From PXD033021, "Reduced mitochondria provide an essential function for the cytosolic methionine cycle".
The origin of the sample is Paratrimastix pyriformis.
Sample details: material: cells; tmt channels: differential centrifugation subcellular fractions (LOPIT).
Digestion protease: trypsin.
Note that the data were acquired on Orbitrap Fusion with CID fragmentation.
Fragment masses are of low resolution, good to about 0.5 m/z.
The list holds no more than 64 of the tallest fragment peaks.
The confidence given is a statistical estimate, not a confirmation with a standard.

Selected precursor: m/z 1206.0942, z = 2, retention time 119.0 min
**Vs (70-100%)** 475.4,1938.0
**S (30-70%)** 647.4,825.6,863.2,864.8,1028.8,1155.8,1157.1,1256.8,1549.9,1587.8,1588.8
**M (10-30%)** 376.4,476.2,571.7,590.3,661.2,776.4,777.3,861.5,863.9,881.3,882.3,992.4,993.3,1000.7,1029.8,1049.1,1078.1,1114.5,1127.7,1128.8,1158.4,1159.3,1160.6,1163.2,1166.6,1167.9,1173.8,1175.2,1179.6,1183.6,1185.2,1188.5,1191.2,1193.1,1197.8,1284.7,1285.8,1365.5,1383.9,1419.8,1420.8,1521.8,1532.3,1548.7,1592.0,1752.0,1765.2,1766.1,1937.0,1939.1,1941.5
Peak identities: y1 +K(tmt) (376.4), y2 +V (475.4), y3 +D (590.3), y4 +G (647.4), y5 +E (776.4), y7 +ES (992.4), y8 +Y (1155.8), y9 +E (1284.7), y10 +V (1383.9), y12 +GF (1587.8), b4 (661.2), b6 +YG (881.3), b7 +F (1028.8), b8 +V (1127.7), b9 +E (1256.8), b10 +Y (1419.8), b11 +E (1548.7), b15 (1937.0), y6 or b6-H2O (863.2), y2 iso1 (476.2), b6 iso1 (882.3), y7 iso1 (993.3), b7 iso1 (1029.8), b10 iso1 (1420.8), y12 iso1 (1588.8)
Call: (tmt)-ASLC(cam)YGFVEYESEGDVK(tmt)
Probability: 99%
Close rivals: none in contention
Mods: a TMT 6/10/11-plex tag on the N-terminus, carbamidomethylation on C4 and a TMT 6/10/11-plex tag on K17
Theoretical neutral mass: 2410.1768 Da
Bonds covered: 13 of 16
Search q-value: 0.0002
Source protein: CRE-EXC-7 protein (PAPYR_4709, A0ABQ8UJL3)
Neutral mass: 2410.174 Da
Order not shown by the fragments: A1-C4